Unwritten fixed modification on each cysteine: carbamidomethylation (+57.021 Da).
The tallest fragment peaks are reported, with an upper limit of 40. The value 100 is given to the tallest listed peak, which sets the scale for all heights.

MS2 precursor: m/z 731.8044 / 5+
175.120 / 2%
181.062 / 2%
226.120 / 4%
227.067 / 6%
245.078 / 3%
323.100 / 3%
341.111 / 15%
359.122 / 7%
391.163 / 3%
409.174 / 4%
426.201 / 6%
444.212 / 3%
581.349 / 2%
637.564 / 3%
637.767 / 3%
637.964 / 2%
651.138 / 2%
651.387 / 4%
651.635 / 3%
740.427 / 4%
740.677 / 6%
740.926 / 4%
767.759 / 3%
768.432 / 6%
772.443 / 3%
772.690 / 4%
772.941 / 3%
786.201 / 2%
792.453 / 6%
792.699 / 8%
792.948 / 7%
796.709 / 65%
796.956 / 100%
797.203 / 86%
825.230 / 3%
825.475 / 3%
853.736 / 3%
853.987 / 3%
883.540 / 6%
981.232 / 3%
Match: EDNIPQLEDVSRFLKERTGFQLRPVAGLLSAR
Match probability: 60%
Neutral mass: 3653.986 Da
Marked peaks: 175.120 is y1+, 227.067 is b2-H2O+, 245.078 is b2+, 341.111 is b3-H2O+, 359.122 is b3+, 581.349 is y16+++, 883.540 is y9+

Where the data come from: This one is from Homo sapiens. Peptides were produced with trypsin as the protease. Acquired with HCD fragmentation.